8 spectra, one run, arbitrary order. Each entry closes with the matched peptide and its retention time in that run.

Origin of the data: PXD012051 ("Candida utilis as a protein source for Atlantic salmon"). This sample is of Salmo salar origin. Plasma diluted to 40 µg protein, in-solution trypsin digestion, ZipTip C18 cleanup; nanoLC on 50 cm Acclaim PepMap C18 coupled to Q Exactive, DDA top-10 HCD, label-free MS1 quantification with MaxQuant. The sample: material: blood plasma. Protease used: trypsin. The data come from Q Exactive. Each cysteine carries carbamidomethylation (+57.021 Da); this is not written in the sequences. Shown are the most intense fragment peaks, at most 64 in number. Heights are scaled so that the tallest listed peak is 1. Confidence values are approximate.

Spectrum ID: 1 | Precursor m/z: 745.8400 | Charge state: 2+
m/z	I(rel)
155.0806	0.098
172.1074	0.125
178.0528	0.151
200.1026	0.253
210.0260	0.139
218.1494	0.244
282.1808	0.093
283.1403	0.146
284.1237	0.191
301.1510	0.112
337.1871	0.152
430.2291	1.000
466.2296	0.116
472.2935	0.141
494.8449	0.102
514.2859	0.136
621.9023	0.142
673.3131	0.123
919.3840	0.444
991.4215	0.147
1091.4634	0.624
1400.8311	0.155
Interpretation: QATVTAMDQDPDAK
How sure: 0.99
Fragment assignments:
172.11,a2
200.10,b2
218.15,y2
283.14,b3-18
284.12,b3-17
301.15,b3
430.23,y4
673.31,y6
919.38,y8
1091.46,y10
Elution time: 37.2 minutes

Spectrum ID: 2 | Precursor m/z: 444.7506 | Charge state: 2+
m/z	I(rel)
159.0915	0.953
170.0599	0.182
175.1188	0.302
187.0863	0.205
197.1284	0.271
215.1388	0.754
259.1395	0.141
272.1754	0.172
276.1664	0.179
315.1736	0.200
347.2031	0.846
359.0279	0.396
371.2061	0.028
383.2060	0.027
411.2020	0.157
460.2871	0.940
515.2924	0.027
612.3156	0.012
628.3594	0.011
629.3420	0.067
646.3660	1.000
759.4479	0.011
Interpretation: EIWLATR
How sure: 0.99
Fragment assignments:
159.09,immonium W
175.12,y1
215.14,a2
259.14,y2-17
276.17,y2
315.17,y5-17^2
347.20,y3
371.21,int WLA
411.20,b3-18
460.29,y4
628.36,y5-18
629.34,y5-17
646.37,y5
759.45,y6
Elution time: 62.9 minutes

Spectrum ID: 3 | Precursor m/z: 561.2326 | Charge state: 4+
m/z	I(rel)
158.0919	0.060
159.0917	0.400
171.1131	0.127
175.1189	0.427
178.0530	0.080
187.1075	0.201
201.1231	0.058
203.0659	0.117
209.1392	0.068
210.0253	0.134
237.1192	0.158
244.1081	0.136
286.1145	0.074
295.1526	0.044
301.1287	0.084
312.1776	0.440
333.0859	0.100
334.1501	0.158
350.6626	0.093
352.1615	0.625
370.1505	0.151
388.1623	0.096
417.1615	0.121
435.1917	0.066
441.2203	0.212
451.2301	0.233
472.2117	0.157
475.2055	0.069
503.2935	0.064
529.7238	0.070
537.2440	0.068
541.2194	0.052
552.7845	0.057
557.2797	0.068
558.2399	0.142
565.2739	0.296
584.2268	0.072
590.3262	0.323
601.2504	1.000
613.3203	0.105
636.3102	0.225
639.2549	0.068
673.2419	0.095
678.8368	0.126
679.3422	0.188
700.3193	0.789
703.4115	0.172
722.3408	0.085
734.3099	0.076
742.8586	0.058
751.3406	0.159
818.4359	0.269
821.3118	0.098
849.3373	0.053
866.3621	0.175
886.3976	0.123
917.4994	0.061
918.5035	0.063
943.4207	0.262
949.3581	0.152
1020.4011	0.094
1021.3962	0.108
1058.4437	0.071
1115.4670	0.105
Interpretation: DVHVNADDTCGDGWVCEHR
How sure: 0.99
Fragment assignments:
158.09,y1-17
159.09,immonium W
175.12,y1
187.11,a2
244.11,int GW
295.15,y2-17
301.13,y4^2
312.18,y2
333.09,int CGD
334.15,b3-18
350.66,y5^2
352.16,b3
435.19,y6-17^2
441.22,y3
451.23,b4
472.21,y7^2
475.21,b9-18^2
529.72,y8^2
558.24,y9^2
565.27,b5
584.23,y4-17
601.25,y4
636.31,b6
700.32,y5
734.31,b7-17
751.34,b7
849.34,b8-17
866.36,b8
886.40,y6
943.42,y7
1058.44,y8
1115.47,y9
Elution time: 51.7 minutes

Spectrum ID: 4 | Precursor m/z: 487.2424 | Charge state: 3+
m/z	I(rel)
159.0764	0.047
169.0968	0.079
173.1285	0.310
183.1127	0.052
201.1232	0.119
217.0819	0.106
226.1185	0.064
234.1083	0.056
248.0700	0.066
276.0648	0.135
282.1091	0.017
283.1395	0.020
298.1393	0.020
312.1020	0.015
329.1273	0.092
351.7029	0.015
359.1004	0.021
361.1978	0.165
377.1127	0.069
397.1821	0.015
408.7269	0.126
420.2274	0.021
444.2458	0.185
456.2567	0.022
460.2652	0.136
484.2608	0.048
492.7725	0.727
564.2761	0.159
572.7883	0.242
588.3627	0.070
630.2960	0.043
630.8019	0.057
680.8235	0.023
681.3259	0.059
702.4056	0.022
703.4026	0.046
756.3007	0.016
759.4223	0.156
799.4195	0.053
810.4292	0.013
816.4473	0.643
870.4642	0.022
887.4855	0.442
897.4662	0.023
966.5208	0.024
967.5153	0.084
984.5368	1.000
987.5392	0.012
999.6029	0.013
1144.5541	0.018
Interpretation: VTDCPAGGNKVWR
How sure: 0.99
Fragment assignments:
169.10,int PA
173.13,a2
183.11,b2-18
201.12,b2
217.08,int TD
226.12,int PAG
248.07,int DC-28
276.06,int DC
283.14,int PAGG
298.14,b3-18
329.13,int CPA
351.70,y5^2
359.10,int TDC-18
361.20,y2
377.11,int TDC
397.18,int PAGGN
408.73,y7^2
444.25,y8^2
460.27,y3
484.26,y9-17^2
492.77,y9^2
564.28,y10-17^2
572.79,y10^2
588.36,y4
630.30,y11^2
630.80,y11^2+i
680.82,y12^2
702.41,y5
759.42,y6
799.42,y7-17
816.45,y7
870.46,y8-17
887.49,y8
967.52,y9-17
984.54,y9
1144.55,y10
Elution time: 31.6 minutes

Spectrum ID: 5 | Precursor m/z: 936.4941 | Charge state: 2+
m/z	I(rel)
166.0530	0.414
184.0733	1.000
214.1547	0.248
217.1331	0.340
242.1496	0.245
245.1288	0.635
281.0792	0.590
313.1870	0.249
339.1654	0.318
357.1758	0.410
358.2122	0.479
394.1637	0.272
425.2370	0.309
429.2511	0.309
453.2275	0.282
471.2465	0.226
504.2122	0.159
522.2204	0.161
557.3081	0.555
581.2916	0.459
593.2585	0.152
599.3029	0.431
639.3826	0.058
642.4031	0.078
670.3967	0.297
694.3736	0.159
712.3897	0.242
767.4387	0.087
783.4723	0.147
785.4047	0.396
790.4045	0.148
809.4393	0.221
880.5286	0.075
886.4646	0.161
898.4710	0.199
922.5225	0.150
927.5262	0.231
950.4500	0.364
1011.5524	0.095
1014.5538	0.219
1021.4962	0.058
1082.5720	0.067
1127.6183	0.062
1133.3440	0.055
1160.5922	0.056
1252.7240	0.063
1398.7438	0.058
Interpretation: QIDIEIPIPFIAQLDM[Oxidation]
How sure: 0.99
Fragment assignments:
166.05,y1
214.15,a2
217.13,int PF-28
242.15,b2
245.13,int PF
281.08,y2
313.19,int IAQ
339.17,b3-18
357.18,b3
358.21,int IPF
394.16,y3
429.25,int PFIA
471.25,int IDIE
504.21,y4-18
522.22,y4
557.31,int PFIAQ
581.29,b5-18
593.26,y5
599.30,b5
639.38,int PIPFIA
694.37,b6-18
712.39,b6
809.44,b7
886.46,y8-64
922.52,b8
1160.59,y10
Elution time: 161.4 minutes

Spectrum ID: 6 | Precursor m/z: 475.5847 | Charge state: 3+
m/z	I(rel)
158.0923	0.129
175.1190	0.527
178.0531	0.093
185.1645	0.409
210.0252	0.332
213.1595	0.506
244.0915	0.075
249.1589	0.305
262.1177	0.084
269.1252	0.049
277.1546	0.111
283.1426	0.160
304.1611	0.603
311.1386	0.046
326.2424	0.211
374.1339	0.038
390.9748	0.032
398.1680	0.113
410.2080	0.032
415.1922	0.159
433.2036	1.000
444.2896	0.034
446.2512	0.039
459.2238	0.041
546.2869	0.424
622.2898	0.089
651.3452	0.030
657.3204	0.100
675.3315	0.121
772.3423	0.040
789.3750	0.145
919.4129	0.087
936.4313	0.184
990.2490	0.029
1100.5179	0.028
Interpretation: VLLYFNEIEER
How sure: 0.99
Fragment assignments:
158.09,y1-17
175.12,y1
185.16,a2
213.16,b2
244.09,int NE
249.16,int LY-28
262.12,int FN
277.15,int LY
283.14,int YF-28
304.16,y2
311.14,int YF
326.24,b3
415.19,y3-18
433.20,y3
546.29,y4
657.32,y5-18
675.33,y5
772.34,y6-17
789.38,y6
919.41,y7-17
936.43,y7
Elution time: 95.4 minutes

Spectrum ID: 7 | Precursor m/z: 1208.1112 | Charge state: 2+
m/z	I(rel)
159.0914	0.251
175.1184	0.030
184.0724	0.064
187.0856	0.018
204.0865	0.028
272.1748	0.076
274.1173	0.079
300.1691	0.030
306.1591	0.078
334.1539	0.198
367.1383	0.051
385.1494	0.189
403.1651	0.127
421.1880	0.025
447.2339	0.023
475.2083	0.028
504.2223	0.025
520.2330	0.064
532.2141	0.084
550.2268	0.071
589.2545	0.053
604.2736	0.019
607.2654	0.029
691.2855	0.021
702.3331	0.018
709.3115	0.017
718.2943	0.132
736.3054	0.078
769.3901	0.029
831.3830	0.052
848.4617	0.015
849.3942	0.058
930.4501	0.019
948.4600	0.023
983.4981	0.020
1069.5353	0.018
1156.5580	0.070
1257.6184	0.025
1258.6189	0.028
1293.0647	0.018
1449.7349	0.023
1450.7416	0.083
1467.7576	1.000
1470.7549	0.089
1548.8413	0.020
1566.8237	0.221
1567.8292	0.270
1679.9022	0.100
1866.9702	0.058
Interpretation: ESWFWIVPLTSSNVFSNFVR
How sure: 0.99
Fragment assignments:
159.09,immonium W
175.12,y1
272.17,int WI-28
274.12,int SW
300.17,int WI
306.16,int WF-28
334.15,int WF
385.15,b3-18
403.17,b3
421.19,int SWF
447.23,int FWI
520.23,int WFW
532.21,b4-18
550.23,b4
607.27,int SWFW
718.29,b5-18
736.31,b5
769.39,y6
831.38,b6-18
849.39,b6
930.45,b7-18
948.46,b7
1069.54,y9
1156.56,y10
1257.62,y11
1258.62,y11+i
1449.73,y13-18
1450.74,y13-17
1467.76,y13
1566.82,y14
1567.83,y14+i
1679.90,y15
Elution time: 159.1 minutes

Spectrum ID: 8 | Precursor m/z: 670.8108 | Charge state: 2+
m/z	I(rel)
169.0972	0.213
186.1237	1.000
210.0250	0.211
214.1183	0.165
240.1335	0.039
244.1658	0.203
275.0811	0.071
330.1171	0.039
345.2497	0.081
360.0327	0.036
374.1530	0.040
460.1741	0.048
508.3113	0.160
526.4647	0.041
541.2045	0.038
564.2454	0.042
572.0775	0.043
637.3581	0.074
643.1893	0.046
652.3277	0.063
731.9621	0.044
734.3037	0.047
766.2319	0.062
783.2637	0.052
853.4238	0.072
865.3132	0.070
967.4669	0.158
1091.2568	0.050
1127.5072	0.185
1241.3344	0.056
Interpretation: NVCNSEEYVVK
How sure: 0.99
Fragment assignments:
186.12,a2
214.12,b2
275.08,int CN
345.25,y3
374.15,b3
508.31,y4
564.25,y9^2
637.36,y5
853.42,y7
967.47,y8
1127.51,y9
Elution time: 40.0 minutes